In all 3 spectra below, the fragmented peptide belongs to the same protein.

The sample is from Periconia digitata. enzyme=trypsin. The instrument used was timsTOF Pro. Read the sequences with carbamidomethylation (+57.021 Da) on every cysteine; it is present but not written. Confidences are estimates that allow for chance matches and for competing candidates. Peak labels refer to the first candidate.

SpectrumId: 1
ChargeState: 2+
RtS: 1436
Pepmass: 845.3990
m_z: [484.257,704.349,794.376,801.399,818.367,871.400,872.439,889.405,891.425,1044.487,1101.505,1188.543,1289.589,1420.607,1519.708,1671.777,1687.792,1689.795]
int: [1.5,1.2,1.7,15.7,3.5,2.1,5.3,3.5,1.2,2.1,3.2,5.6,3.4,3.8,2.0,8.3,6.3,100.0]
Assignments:
704.349: y7
801.399: y8 +P
872.439: y9 +A
1044.487: y11 +GD
1101.505: y12 +G
1188.543: y13 +S
1289.589: y14 +T
1420.607: y15 +M
1519.708: y16 +V
818.367: b9
889.405: b10 +A
484.257: b5-H2O
871.400: b10-H2O
1689.795: precursor
Proposed sequence: IGVMTSGGDAPGMNGAVR (confident)

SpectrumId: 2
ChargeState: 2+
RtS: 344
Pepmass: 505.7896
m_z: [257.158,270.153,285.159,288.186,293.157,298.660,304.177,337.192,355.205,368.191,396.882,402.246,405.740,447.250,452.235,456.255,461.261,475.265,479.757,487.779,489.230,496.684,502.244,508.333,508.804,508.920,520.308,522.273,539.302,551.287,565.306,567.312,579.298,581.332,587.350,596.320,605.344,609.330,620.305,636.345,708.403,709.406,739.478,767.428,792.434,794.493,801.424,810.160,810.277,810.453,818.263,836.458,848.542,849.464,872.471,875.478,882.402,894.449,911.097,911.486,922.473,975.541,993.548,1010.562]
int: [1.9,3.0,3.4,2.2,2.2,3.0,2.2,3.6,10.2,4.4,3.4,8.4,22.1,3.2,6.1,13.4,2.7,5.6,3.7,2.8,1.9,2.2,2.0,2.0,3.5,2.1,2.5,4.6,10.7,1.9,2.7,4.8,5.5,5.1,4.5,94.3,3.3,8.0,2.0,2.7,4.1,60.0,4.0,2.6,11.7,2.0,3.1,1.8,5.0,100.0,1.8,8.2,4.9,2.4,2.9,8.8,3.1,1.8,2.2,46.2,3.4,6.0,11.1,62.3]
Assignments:
402.246: y3 +VQR
539.302: y4 +H
270.153: y4++
596.320: y5 +G
298.660: y5++
709.406: y6 +L
355.205: y6++
810.453: y7 +T
405.740: y7++
911.486: y8 +T
456.255: y8++
609.330: b6
708.403: b7 +V
836.458: b8 +Q
522.273: y4-NH3
579.298: y5-NH3
792.434: y7-H2O
447.250: y8-H2O++
1010.562: precursor
Proposed sequence: VTTLGHVQR (confident)

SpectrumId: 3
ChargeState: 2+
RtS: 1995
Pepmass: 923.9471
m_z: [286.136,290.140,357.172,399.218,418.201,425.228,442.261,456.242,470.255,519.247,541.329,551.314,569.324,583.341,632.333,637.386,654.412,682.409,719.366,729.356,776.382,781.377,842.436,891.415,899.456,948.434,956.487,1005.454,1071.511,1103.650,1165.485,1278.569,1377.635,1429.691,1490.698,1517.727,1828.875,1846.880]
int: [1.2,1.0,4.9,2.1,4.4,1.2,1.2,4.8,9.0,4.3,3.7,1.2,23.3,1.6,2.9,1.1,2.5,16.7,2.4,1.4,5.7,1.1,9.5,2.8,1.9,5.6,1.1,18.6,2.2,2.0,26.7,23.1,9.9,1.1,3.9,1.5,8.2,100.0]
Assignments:
290.140: y2 +DR
418.201: y4 +GA
519.247: y5 +T
632.333: y6 +L
719.366: y7 +S
776.382: y8 +G
891.415: y9 +D
948.434: y10 +G
1005.454: y11 +G
1165.485: y12 +C
1278.569: y13 +I
1377.635: y14 +V
1490.698: y15 +L
781.377: y16++ +A
286.136: b3 +GID
357.172: b4 +A
470.255: b5 +L
569.324: b6 +V
682.409: b7 +I
842.436: b8 +C
899.456: b9 +G
956.487: b10 +G
1071.511: b11 +D
1429.691: b15
551.314: b6-H2O
442.261: a5
541.329: a6
654.412: a7
1846.880: precursor
399.218: internal DALV
Proposed sequence: GIDALVICGGDGSLTGADR (confident)

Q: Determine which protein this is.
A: ATP-dependent 6-phosphofructokinase (PDIGIT_LOCUS13410, A0A9W4XTN0).

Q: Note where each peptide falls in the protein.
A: IGVMTSGGDAPGMNGAVR (17-34), GIDALVICGGDGSLTGADR (108-126), VTTLGHVQR (291-299).

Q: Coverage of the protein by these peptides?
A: Of the 771 residues in the protein, the peptides cover 46, or 6%.